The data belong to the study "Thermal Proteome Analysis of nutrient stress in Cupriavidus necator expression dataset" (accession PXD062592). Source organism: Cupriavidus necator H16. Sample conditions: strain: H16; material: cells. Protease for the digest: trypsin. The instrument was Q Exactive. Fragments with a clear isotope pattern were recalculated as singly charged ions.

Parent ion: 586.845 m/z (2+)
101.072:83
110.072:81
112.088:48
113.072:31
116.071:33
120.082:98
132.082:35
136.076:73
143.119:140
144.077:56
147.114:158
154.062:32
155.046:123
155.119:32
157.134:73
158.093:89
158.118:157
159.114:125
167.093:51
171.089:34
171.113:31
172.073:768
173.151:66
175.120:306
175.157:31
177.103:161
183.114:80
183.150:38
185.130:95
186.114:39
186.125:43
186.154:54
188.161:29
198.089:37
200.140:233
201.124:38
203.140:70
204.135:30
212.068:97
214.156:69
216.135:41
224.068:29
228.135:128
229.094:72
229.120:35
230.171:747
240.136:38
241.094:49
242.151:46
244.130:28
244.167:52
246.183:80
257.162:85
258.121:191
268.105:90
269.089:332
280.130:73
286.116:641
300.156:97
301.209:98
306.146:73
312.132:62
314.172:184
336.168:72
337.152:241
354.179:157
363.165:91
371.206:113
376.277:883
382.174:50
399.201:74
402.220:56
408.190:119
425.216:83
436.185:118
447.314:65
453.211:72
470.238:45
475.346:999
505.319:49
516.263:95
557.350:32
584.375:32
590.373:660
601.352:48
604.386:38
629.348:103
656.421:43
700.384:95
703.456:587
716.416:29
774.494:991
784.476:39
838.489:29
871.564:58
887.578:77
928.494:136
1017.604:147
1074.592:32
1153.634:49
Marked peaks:
mz,ion
376.277,y_1
475.346,y_2
590.373,y_3
703.456,y_4
774.494,y_5
887.578,y_6
172.073,b_2
286.116,b_3
399.201,b_4
470.238,b_5
154.062,b_2-18
155.046,b_2-17
268.105,b_3-18
269.089,b_3-17
382.174,b_4-17
453.211,b_5-17
144.077,a_2
258.121,a_3
371.206,a_4
157.134,internal-IA-28
185.130,internal-IA
200.140,internal-NI-28
201.124,internal-LD-28
228.135,internal-NI
229.094,internal-NN
229.120,internal-LD
300.156,internal-ALD
230.171,tag ion
Call: GNNIALDVK(+229.16)
Conf.: 0.99
Lower-ranked matches: nothing close
Modified residues: a TMT 6/10/11-plex tag on K9
Formula: C48[13C]4H90N13[15N]O16
Intensity explained: 60%
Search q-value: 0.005
Protein match: Co-chaperonin GroES (groES, Q0KDR8)
Residues: 52-60